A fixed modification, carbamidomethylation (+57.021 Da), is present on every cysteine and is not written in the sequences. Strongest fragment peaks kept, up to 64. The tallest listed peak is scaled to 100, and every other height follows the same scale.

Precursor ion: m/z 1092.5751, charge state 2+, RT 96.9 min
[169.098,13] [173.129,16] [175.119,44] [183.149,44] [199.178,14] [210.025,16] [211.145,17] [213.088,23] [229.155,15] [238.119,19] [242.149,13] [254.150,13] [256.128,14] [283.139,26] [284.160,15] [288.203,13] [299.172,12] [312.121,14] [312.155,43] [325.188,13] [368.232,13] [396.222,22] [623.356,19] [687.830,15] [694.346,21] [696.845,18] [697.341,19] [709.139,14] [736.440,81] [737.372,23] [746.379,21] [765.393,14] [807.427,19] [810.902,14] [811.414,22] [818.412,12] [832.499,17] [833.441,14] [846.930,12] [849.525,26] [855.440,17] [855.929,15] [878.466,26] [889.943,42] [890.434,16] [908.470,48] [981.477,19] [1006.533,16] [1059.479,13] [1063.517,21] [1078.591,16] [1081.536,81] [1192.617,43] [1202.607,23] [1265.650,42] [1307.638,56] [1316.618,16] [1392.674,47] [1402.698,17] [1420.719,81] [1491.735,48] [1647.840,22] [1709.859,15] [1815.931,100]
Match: GTPLPANILDWQALNYEIR [high, 99%]
Chemical formula: C100H154N26O29
Calculated monoisotopic mass: 2183.1375 Da
Share of listed intensity explained: 36%
Species: Homo sapiens
Observed mass: 2183.136 Da
Order taken from the database: G1-P3, P5-A6, N7-I8, N15-E17
Peak labels:
[169.098,13] [?] [173.129,16] [?] [175.119,44] [y1] [183.149,44] [?] [199.178,14] [?] [210.025,16] [?] [211.145,17] [?] [213.088,23] [?] [229.155,15] [?] [238.119,19] [b3-H2O] [242.149,13] [?] [254.150,13] [?] [256.128,14] [b3] [283.139,26] [PAN internal] [284.160,15] [?] [288.203,13] [y2] [299.172,12] [ANI internal] [312.121,14] [?] [312.155,43] [?] [325.188,13] [?] [368.232,13] [?] [396.222,22] [LPAN internal] [623.356,19] [?] [687.830,15] [?] [694.346,21] [y5] [696.845,18] [?] [697.341,19] [?] [709.139,14] [?] [736.440,81] [?] [737.372,23] [?] [746.379,21] [?] [765.393,14] [?] [807.427,19] [y6] [810.902,14] [?] [811.414,22] [?] [818.412,12] [?] [832.499,17] [?] [833.441,14] [?] [846.930,12] [?] [849.525,26] [?] [855.440,17] [?] [855.929,15] [?] [878.466,26] [y7] [889.943,42] [?] [890.434,16] [?] [908.470,48] [y15++] [981.477,19] [?] [1006.533,16] [y8] [1059.479,13] [?] [1063.517,21] [?] [1078.591,16] [?] [1081.536,81] [?] [1192.617,43] [y9] [1202.607,23] [?] [1265.650,42] [?] [1307.638,56] [y10] [1316.618,16] [?] [1392.674,47] [?] [1402.698,17] [y11-H2O] [1420.719,81] [y11] [1491.735,48] [?] [1647.840,22] [y13] [1709.859,15] [?] [1815.931,100] [y15]

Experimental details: Species: Homo sapiens. Recorded for this sample: material: lung tissue; clinical group: lung adenocarcinoma tumor; method: nanoLC-MS/MS, Q Exactive Plus, data-dependent, label-free. Fragmentation | HCD.